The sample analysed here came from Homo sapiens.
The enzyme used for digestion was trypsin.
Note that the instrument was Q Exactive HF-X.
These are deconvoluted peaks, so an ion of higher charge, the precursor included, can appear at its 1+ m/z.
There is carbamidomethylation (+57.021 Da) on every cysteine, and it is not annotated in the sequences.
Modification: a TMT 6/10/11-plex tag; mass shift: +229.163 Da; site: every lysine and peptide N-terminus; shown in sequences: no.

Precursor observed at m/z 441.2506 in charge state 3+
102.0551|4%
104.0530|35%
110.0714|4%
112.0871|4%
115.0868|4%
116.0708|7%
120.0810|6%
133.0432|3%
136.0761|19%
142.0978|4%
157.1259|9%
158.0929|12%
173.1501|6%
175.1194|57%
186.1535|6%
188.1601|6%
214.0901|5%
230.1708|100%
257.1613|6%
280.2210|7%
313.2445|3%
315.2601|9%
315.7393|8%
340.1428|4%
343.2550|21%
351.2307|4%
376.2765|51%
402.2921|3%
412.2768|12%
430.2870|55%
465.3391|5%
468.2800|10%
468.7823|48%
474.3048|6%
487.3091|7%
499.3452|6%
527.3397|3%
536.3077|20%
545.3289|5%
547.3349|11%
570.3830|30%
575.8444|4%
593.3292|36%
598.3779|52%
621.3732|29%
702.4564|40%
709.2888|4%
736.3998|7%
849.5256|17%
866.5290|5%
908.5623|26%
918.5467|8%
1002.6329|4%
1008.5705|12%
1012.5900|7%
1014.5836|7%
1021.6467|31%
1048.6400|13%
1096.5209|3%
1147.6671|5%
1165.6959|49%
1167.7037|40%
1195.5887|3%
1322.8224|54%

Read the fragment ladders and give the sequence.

Precursor record: m/z 441.2506 | charge 3+ | neutral mass 1320.730 Da.

y series (read from the C-terminus; start 19.018, water plus a proton):
y1 376.2765: +357.2587 = K(+229.16)
y2 536.3077: +160.0312 = C(+57.02)
y3 593.3292: +57.0215 = G
From the final y ion to the whole peptide (MH+): 728.41 = an unassigned stretch

b ions in order from the N-terminus, measured from a proton (1.007):
b1 343.2550: +342.2477 = L/I with the terminal +229.16
b2 430.2870: +87.0320 = S
b3 527.3397: +97.0527 = P
b4 598.3779: +71.0382 = A

Across the two ladders, b 598.3779 to the complement of y 593.3292: 131.04 = M

Peptide matched to the spectrum: LSPAMGCK, computed mass 1320.730 Da. The steps do not tell L from I, so the letters chosen there are not shown by the ladders.

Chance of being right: 0.99
Labelled peaks: y1 (376.2765), y2 (536.3077), y3 (593.3292), b1 (343.2550), b2 (430.2870), b3 (527.3397), b4 (598.3779), b2-H2O (412.2768), a1 (315.2601), a2 (402.2921), a3 (499.3452), a4 (570.3830), Imm-M (104.0530), Imm-C(cam) (133.0432), tag ion (230.1708)